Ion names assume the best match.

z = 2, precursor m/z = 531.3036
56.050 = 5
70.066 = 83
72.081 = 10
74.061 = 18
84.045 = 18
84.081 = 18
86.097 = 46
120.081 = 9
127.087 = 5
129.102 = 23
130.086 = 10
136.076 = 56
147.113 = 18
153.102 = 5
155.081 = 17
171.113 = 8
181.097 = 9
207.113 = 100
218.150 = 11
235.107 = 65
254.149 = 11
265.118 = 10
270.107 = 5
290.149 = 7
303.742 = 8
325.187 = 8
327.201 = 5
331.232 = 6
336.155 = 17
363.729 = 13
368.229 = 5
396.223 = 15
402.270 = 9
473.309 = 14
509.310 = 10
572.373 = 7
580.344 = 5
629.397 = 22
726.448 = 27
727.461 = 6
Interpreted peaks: y(1) +K = 147.113 | y(2) +A = 218.150 | y(3) +L = 331.232 | y(4) +A = 402.270 | y(5) +A = 473.309 | y(6) +V = 572.373 | y(7) +G = 629.397 | y(8) +P = 726.448 | y(8)^2+ = 363.729 | b(2) +AY = 235.107 | b(3) +T = 336.155 | y(1)-H2O = 129.102 | y(1)-NH3 = 130.086 | a(2) = 207.113 | internal-PG-CO = 127.087 | internal-PG = 155.081 | internal-VA = 171.113 | internal-PGV = 254.149 | internal-YT = 265.118 | internal-PGVA = 325.187 | internal-AALA = 327.201 | internal-PGVAA = 396.223 | internal-PGVAAL = 509.310 | P immonium = 70.066 | V immonium = 72.081 | T immonium = 74.061 | K-NH3 immonium = 84.081 | L/I immonium = 86.097 | Y immonium = 136.076
Shortlist:
#1 AYTPGVAALAK - 0.99
Mods: none | Chemical formula: C49H80N12O14 | Mass error: +0.9 ppm | Observed mass: 1060.593 Da

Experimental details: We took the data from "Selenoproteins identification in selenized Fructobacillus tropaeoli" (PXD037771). Sample source (organism): Fructobacillus tropaeoli. Protease used: trypsin. Fragment spectra were generated by HCD and measured on Q Exactive HF.